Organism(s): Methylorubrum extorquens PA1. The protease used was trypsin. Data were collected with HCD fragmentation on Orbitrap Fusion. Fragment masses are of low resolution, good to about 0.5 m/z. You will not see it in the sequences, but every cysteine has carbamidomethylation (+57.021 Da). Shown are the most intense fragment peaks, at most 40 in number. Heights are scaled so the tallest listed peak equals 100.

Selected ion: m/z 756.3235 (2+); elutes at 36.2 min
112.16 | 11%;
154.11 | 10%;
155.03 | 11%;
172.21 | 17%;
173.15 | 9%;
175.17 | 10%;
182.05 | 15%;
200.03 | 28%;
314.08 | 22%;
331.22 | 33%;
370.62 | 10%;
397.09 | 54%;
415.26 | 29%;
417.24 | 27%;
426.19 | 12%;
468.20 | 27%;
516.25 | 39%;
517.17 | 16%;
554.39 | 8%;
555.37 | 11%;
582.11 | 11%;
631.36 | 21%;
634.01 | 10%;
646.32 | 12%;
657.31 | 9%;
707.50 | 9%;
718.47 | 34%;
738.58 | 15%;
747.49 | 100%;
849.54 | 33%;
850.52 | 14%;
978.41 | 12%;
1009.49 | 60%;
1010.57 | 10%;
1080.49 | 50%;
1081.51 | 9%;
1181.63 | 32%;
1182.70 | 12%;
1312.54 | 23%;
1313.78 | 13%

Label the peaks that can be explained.
747.49 (precursor-18(2+)), 1009.49 (y9), 1080.49 (y10), 516.25 (y5), 718.47 (y7), 849.54 (y8), 331.22 (b3), 1181.63 (y11), 415.26 (b4-17), 200.03 (b2), 417.24 (y4), 1312.54 (y12), 314.08 (b3-17), 631.36 (y6), 172.21 (a2), 517.17 (y5 M+1), 182.05 (b2-18), 850.52 (y8 M+1), 1182.70 (y11 M+1), 646.32 (b6-17), 978.41 (b9-18), 175.17 (y1), 1010.57 (y9 M+1), 1081.51 (y10 M+1)

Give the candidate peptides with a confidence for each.
QAMTACMSDVGNAR
Estimated confidence: almost certain

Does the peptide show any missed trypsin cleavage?
Zero.